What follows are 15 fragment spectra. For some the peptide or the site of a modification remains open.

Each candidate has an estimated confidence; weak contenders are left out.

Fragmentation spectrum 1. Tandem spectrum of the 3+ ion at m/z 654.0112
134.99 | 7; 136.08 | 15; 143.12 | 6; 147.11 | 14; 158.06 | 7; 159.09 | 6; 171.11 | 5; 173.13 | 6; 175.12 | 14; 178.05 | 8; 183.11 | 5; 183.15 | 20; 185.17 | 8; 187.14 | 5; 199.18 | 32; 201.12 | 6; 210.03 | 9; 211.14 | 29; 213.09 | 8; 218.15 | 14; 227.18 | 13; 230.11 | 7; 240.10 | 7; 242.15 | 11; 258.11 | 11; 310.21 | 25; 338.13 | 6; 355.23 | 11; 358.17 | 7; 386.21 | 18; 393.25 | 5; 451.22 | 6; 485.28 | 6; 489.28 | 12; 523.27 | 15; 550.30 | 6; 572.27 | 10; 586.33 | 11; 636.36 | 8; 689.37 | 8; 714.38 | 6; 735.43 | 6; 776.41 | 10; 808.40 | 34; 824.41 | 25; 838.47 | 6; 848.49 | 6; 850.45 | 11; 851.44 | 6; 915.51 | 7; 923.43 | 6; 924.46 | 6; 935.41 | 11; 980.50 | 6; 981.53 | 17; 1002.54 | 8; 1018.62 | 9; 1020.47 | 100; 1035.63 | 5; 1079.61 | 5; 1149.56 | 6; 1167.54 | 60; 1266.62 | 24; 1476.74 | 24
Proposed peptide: ILQEPLVFPDGFDRDAK 99%
Matched peaks: y1 = 147.11; internal PL-CO = 183.15; a2 = 199.18; y2-NH3 = 201.12; internal PL = 211.14; internal PD = 213.09; y2 = 218.15; b2 = 227.18; internal QE-CO = 230.11; internal QE-H2O = 240.10; internal LQ = 242.15; internal QE = 258.11; internal PLV = 310.21; b3 = 355.23; y4 = 489.28; y7 = 808.40; y8 = 923.43; y9 = 1020.47; y10 = 1167.54; y11 = 1266.62; y13 = 1476.74

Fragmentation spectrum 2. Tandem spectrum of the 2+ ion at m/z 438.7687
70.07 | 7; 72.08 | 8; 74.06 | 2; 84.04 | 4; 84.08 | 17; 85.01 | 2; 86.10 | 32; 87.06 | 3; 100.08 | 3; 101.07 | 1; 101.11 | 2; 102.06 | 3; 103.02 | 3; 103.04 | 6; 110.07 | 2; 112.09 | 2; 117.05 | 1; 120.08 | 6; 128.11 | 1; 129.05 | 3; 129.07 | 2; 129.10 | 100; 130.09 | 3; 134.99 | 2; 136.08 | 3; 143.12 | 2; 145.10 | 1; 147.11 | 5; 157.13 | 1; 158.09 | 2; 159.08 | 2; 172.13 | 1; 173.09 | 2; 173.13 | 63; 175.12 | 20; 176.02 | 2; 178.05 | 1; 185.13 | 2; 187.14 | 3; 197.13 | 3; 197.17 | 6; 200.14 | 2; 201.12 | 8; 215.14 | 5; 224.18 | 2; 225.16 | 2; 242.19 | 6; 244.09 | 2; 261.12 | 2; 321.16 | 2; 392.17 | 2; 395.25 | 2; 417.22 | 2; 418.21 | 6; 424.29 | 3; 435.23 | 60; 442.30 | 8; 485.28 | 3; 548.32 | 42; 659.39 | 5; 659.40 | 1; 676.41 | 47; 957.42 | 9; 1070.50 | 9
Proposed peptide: SLKLPYR 99%
Matched peaks: imm. P = 70.07; imm. K-NH3 = 84.08; imm. L/I = 86.10; imm. K = 101.11; imm. R-NH3 = 112.09; imm. Y = 136.08; y1-NH3 = 158.09; a2 = 173.13; y1 = 175.12; b2 = 201.12; internal LK = 242.19; internal PY = 261.12; y2-NH3 = 321.16; y6^2 = 395.25; y3-H2O = 417.22; y3-NH3 = 418.21; b4-H2O = 424.29; y3 = 435.23; b4 = 442.30; y4 = 548.32; y5-NH3 = 659.39; y5 = 676.41

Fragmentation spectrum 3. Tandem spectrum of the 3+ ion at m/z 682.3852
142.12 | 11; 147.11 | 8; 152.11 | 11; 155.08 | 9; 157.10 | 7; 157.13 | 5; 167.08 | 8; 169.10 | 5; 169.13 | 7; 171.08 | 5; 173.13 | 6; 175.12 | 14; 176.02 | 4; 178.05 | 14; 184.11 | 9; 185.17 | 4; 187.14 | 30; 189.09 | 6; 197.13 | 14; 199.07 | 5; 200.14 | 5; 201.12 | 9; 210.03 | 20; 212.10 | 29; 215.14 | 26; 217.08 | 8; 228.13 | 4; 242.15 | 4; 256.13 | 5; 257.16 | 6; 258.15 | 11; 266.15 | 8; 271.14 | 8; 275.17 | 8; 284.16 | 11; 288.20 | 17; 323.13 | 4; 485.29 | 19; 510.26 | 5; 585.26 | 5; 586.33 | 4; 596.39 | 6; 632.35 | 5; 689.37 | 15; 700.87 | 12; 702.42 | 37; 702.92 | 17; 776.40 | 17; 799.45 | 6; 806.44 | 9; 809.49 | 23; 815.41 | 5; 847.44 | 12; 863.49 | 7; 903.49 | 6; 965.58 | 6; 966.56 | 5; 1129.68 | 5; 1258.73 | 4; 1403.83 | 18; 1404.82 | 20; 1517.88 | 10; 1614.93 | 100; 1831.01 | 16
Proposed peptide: LTSEPNPDLIRPPNILQK 99%
Matched peaks: y1 = 147.11; internal TS-H2O = 171.08; internal PN-CO = 184.11; a2 = 187.14; internal TS = 189.09; b2-H2O = 197.13; internal SE-H2O = 199.07; internal NI-CO = 200.14; internal PN = 212.10; b2 = 215.14; internal SE = 217.08; internal NI = 228.13; internal LQ = 242.15; y2-H2O = 257.16; y2-NH3 = 258.15; y2 = 275.17; b3-H2O = 284.16; b5-H2O = 510.26; y10^2 = 596.39; y12^2 = 702.42; y14-NH3^2 = 799.45; y7 = 809.49; y15-H2O^2 = 863.49; y8 = 965.58; y12 = 1403.83; y13 = 1517.88; y14 = 1614.93; y16 = 1831.01

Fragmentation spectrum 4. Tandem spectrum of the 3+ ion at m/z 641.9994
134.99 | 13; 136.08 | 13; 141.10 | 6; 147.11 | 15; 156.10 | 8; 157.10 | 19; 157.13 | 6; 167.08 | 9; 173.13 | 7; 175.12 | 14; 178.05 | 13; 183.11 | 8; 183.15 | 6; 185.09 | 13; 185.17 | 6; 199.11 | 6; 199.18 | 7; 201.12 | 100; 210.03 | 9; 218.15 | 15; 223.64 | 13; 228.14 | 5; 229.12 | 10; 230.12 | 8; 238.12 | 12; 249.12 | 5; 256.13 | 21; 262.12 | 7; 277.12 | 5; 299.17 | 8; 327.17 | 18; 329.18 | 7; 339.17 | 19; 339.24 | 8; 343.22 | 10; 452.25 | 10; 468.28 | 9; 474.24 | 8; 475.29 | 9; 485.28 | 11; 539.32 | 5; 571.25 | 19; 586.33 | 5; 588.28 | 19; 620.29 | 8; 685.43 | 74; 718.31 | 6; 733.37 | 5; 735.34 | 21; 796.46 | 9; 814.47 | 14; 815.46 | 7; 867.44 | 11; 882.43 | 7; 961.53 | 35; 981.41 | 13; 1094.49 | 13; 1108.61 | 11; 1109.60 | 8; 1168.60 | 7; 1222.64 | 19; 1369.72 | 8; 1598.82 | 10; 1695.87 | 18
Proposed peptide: DIPSAAFNFFEPIKEAK 99%
Matched peaks: y1 = 147.11; internal PS-CO = 157.10; internal PS-H2O = 167.08; internal PS = 185.09; a2 = 201.12; y2 = 218.15; b2 = 229.12; internal SAA = 230.12; internal PSA-H2O = 238.12; internal FE-CO = 249.12; internal PSA = 256.13; internal FN = 262.12; internal FE = 277.12; internal PSAA = 327.17; y3-H2O = 329.18; internal PIK = 339.24; y6^2 = 343.22; internal EPIK = 468.28; internal PSAAF = 474.24; y4 = 475.29; internal PIKEA = 539.32; internal PSAAFN = 588.28; y6 = 685.43; y7-H2O = 796.46; y7 = 814.47; y8 = 961.53; y9 = 1108.61; y10 = 1222.64; y11 = 1369.72; y14 = 1598.82; y15 = 1695.87

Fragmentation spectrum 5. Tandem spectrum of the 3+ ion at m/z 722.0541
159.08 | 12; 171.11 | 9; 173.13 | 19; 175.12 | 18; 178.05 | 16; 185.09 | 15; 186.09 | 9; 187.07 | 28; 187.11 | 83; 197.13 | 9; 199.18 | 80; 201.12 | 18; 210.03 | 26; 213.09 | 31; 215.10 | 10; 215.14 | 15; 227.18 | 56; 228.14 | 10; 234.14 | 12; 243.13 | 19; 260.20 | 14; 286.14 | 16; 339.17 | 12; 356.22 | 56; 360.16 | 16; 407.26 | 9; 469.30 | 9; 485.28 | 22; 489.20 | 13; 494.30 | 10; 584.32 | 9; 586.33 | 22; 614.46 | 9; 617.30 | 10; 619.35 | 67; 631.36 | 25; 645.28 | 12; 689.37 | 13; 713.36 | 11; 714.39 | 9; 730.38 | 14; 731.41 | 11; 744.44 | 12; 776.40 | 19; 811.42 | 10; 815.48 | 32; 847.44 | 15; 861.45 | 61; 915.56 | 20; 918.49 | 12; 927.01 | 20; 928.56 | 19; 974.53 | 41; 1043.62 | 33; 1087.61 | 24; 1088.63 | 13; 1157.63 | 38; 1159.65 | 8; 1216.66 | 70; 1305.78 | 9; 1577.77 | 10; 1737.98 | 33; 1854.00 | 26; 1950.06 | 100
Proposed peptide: DVPDFEGVYVKDADKLIIK 90%
Matched peaks: a2 = 187.11; b2 = 215.10; y2 = 260.20; internal EGV = 286.14; internal PDF = 360.16; internal PDFE = 489.20; y5 = 614.46; y8 = 915.56; y16-NH3^2 = 918.49; y16^2 = 927.01; y11 = 1305.78; y15 = 1737.98; y17 = 1950.06

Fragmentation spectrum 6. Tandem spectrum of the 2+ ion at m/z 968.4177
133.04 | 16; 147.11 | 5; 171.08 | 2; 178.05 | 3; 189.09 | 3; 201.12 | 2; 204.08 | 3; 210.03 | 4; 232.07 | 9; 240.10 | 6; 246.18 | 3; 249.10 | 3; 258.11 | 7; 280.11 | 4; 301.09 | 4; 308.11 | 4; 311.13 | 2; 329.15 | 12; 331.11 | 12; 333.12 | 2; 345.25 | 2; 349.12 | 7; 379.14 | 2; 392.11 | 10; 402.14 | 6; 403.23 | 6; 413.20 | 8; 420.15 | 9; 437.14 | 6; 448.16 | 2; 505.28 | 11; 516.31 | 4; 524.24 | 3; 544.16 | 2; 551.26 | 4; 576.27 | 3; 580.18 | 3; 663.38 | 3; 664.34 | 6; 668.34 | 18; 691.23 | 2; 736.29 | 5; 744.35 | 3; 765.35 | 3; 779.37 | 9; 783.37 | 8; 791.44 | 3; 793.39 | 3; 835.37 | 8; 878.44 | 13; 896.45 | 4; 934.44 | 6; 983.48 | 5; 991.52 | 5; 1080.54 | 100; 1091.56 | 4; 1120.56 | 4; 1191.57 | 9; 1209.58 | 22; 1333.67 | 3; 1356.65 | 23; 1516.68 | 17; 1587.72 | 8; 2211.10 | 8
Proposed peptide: STC(+57.02)AC(+57.02)FEPSLDYC(+57.02)VVK 99%
Matched peaks: imm. C(cam) = 133.04; y1 = 147.11; b2-H2O = 171.08; b2 = 189.09; internal SL = 201.12; internal C(+57.02)A-CO = 204.08; internal C(+57.02)A = 232.07; y2 = 246.18; internal C(+57.02)F-CO = 280.11; internal C(+57.02)F = 308.11; b3-H2O = 331.11; internal TC(+57.02)A = 333.12; y3 = 345.25; b3 = 349.12; internal AC(+57.02)F = 379.14; internal C(+57.02)AC(+57.02) = 392.11; b4-H2O = 402.14; internal PSLD = 413.20; b4 = 420.15; y4 = 505.28; internal PSLDY = 576.27; b5 = 580.18; y5 = 668.34; internal PSLDYC(+57.02) = 736.29; y6 = 783.37; y7-H2O = 878.44; y7 = 896.45; y8 = 983.48; y9 = 1080.54; y10-H2O = 1191.57; y10 = 1209.58; y11 = 1356.65; y12 = 1516.68; y13 = 1587.72

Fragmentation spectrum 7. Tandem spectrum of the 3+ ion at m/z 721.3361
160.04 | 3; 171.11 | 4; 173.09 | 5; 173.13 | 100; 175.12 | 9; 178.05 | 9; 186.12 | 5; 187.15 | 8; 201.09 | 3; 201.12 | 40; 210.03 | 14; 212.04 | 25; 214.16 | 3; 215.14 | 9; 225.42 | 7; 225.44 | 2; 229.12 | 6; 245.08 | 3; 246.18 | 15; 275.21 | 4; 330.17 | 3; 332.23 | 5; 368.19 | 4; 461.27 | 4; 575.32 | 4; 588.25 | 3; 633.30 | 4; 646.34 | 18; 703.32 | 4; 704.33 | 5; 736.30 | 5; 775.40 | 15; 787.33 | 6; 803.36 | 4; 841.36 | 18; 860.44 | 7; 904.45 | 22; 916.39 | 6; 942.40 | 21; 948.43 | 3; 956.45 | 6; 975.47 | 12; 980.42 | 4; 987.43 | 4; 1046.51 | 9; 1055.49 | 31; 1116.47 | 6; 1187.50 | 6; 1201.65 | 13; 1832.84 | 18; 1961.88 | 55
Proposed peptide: SLEGNNRESEAAEEANEGKK 99%
Matched peaks: internal EA-CO = 173.09; a2 = 173.13; internal GK = 186.12; internal EA = 201.09; b2 = 201.12; y2 = 275.21; b3 = 330.17; y3 = 332.23; y4 = 461.27; y5 = 575.32; y6 = 646.34; y7 = 775.40; y8 = 904.45; y9 = 975.47; y10 = 1046.51; b10 = 1116.47; y17 = 1832.84; y18 = 1961.88

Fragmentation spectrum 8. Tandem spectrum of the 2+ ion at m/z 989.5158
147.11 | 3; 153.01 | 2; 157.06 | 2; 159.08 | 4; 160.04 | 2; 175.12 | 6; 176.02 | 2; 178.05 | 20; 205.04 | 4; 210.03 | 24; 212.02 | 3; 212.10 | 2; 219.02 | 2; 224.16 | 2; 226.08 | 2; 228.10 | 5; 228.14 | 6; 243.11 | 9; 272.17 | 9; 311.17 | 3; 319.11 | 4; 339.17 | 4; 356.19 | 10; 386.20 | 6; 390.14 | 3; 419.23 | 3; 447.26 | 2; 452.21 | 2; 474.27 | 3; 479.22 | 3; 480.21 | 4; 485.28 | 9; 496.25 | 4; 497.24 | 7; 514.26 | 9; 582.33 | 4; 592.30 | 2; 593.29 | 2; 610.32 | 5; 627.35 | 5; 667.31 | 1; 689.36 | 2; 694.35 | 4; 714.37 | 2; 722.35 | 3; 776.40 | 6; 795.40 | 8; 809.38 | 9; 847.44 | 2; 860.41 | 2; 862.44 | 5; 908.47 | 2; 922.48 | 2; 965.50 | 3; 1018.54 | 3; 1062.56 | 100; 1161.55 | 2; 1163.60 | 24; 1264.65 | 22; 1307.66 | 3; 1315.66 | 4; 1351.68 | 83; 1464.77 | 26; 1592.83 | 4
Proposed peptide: SALNQISTTPGITGYTTPR 99%
Matched peaks: b2 = 159.08; y1 = 175.12; internal LN = 228.14; internal NQ = 243.11; y2 = 272.17; y3-NH3 = 356.19; b4 = 386.20; y4 = 474.27; b5-H2O = 496.25; b5-NH3 = 497.24; b5 = 514.26; b6-NH3 = 610.32; b6 = 627.35; y6 = 694.35; b7 = 714.37; y7 = 795.40; y8 = 908.47; y9 = 965.50; y10 = 1062.56; y11 = 1163.60; y12 = 1264.65; y13 = 1351.68; y14 = 1464.77; y15 = 1592.83

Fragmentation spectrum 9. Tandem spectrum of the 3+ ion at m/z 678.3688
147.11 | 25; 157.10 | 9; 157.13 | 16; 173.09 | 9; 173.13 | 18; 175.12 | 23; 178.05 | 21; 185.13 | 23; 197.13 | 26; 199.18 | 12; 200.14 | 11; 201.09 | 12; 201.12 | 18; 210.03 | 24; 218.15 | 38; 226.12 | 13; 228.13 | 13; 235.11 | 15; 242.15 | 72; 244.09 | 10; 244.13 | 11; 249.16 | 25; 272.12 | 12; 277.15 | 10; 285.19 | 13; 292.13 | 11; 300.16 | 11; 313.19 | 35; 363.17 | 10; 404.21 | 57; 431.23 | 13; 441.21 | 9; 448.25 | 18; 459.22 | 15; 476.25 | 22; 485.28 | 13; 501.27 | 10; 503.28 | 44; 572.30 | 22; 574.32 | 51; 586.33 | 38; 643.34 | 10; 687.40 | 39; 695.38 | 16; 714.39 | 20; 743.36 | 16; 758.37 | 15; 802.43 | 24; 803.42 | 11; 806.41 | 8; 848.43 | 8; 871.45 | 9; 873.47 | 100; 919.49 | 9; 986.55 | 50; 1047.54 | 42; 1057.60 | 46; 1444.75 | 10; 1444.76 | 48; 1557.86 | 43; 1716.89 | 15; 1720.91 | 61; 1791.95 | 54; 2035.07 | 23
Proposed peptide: GALAYIGSDKAIADLAVGEAK 99%
Matched peaks: y1 = 147.11; internal VG = 157.10; internal AL-CO = 157.13; internal EA-CO = 173.09; internal AL = 185.13; y2-H2O = 200.14; internal EA = 201.09; y2-NH3 = 201.12; y2 = 218.15; internal AVG = 228.13; internal AY = 235.11; b3 = 242.15; internal DK = 244.13; internal YI-CO = 249.16; internal YI = 277.15; a4 = 285.19; internal IAD = 300.16; b4 = 313.19; y4 = 404.21; a5 = 448.25; b5 = 476.25; y5-H2O = 485.28; y5 = 503.28; b12-NH3^2 = 572.30; y6 = 574.32; y7 = 687.40; y8 = 802.43; y9 = 873.47; y10 = 986.55; b11 = 1047.54; y11 = 1057.60; y15 = 1444.76; y16 = 1557.86; y17 = 1720.91; y18 = 1791.95

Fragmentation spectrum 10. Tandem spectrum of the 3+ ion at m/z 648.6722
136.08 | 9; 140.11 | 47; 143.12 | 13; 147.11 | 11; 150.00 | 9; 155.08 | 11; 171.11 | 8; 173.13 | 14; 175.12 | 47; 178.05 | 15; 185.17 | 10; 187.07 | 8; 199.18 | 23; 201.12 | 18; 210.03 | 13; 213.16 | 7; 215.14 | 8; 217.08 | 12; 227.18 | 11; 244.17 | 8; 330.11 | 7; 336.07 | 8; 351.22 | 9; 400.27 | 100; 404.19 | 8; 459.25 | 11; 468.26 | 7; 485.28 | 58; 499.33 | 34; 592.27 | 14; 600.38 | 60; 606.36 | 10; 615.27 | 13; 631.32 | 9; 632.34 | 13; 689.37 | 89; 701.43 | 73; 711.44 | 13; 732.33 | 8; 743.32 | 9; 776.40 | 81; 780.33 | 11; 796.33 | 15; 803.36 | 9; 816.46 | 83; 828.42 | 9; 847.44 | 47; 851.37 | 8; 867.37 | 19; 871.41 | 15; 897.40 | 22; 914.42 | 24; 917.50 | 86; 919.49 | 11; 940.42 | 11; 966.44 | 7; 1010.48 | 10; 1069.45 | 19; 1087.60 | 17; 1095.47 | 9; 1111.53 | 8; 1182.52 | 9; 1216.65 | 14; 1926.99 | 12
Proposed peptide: RSDGEAVAAGLVLAAAC(+57.02)ANK 50%
Matched peaks: y1 = 147.11; y9^2 = 459.25; y9 = 917.50; y11 = 1087.60

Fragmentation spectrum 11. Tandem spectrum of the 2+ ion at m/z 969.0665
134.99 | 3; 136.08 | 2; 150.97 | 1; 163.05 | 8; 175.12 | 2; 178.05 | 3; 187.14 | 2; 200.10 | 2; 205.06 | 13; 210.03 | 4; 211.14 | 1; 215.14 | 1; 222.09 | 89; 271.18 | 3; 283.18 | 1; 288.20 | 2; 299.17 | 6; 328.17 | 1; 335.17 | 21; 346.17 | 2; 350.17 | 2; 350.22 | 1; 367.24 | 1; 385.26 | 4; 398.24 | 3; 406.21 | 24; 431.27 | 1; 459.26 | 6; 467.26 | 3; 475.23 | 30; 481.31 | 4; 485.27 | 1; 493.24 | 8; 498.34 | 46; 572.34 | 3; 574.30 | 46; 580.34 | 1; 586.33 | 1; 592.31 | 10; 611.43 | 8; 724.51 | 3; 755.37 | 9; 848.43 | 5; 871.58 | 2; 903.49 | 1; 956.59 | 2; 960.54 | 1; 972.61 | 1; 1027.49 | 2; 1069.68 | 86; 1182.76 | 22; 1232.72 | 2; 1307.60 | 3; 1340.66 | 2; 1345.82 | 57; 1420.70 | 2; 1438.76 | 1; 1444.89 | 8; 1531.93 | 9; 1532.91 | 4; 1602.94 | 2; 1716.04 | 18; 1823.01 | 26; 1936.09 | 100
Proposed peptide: M(+15.99)TPLAQPLPTLLTKLQR 90%
Matched peaks: y1 = 175.12; b7 = 755.37; y7 = 871.58; y8 = 972.61; y9 = 1069.68; y10 = 1182.76

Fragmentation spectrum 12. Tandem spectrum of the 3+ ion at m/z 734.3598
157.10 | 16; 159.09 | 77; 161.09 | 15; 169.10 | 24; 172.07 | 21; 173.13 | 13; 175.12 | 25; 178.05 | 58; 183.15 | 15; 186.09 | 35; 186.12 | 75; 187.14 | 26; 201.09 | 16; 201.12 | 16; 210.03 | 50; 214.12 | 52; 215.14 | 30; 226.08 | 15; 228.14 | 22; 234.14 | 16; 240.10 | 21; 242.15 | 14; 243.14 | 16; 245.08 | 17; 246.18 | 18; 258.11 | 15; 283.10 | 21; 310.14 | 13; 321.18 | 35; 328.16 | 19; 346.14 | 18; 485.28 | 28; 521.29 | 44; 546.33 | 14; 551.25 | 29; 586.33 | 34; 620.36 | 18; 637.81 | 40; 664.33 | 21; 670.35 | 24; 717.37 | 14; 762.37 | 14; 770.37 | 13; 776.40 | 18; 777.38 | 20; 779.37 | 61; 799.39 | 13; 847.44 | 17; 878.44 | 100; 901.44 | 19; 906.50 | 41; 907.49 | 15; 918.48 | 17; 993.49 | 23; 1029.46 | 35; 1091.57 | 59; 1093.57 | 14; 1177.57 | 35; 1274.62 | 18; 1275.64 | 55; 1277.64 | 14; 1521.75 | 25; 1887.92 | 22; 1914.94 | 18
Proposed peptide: QLDELAEQPPDQFTLDDVK 90%
Matched peaks: b2 = 242.15; y2 = 246.18; y11^2 = 637.81; b6 = 670.35; b7 = 799.39; y10 = 1177.57; y11 = 1274.62

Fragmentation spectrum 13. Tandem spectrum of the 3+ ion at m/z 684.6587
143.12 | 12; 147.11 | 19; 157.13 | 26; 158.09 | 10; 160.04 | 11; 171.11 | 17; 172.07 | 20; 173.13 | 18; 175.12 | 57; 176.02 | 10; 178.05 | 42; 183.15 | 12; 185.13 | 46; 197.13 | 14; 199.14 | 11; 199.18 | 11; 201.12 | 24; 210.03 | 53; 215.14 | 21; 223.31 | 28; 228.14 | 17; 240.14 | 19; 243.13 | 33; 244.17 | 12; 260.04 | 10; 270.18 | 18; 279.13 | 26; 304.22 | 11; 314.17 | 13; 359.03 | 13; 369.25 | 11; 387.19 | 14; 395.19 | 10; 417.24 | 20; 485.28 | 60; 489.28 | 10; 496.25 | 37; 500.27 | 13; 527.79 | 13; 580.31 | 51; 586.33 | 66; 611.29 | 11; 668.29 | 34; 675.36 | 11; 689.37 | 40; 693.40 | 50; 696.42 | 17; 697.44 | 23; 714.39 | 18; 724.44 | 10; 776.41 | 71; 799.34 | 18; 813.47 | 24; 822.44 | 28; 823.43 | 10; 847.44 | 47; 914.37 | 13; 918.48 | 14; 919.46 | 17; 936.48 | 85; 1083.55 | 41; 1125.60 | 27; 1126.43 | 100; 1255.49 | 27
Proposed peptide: IALEIEKEPDDMGDGYTR 90%
Matched peaks: a2 = 157.13; y1-NH3 = 158.09; y1 = 175.12; b2 = 185.13; internal ALE = 314.17; internal EKE = 387.19; y4 = 496.25; internal EIEK = 500.27; y6 = 668.29; y7 = 799.34; y8 = 914.37; y10 = 1126.43; y11 = 1255.49

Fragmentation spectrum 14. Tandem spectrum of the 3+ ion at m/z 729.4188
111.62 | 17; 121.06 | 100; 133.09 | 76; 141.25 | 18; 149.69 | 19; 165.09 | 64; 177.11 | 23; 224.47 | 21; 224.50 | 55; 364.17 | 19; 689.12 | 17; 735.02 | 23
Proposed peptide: SQLYEVVIQARANNKIIAR 60%
Matched peaks: no assignments

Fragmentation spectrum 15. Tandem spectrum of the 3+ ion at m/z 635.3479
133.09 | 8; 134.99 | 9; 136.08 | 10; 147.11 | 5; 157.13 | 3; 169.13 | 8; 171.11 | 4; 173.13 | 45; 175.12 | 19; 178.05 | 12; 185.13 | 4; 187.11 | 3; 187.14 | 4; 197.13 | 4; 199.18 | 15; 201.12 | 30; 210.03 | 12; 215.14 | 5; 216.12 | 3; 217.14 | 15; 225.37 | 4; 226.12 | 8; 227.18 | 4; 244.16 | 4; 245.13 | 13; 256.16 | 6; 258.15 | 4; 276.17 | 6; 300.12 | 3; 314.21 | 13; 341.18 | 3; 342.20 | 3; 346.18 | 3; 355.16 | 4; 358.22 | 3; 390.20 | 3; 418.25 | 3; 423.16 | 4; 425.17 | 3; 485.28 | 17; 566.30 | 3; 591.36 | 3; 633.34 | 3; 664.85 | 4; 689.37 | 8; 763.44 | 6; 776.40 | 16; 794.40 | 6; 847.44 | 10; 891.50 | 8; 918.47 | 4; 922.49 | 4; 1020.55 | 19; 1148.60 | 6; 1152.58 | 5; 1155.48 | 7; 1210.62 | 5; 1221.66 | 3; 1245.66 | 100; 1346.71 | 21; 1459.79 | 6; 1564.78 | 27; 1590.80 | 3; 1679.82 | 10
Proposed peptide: SLIMLTPQEQEAFLKR 99%
Matched peaks: a2 = 173.13; y1 = 175.12; internal LT-CO = 187.14; internal LT-H2O = 197.13; internal LI-CO = 199.18; b2 = 201.12; internal LT = 215.14; internal IM-CO = 217.14; internal PQ = 226.12; internal LI = 227.18; internal IM = 245.13; b3 = 314.21; internal MLT = 346.18; internal PQE = 355.16; internal LIM = 358.22; y11-H2O^2 = 664.85; y6 = 763.44; y7 = 891.50; y8 = 1020.55; y9 = 1148.60; y10 = 1245.66; y11 = 1346.71; y12 = 1459.79

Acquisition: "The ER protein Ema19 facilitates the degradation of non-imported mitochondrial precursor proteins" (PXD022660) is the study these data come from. Species in the dataset: Chlamydomonas reinhardtii and Saccharomyces cerevisiae. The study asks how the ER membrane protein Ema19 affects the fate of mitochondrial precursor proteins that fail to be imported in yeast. Enzyme used for proteolysis: trypsin. Mass spectrometer used: Q Exactive HF. Processing: isotope clusters collapsed and converted to charge 1; other peaks left as measured.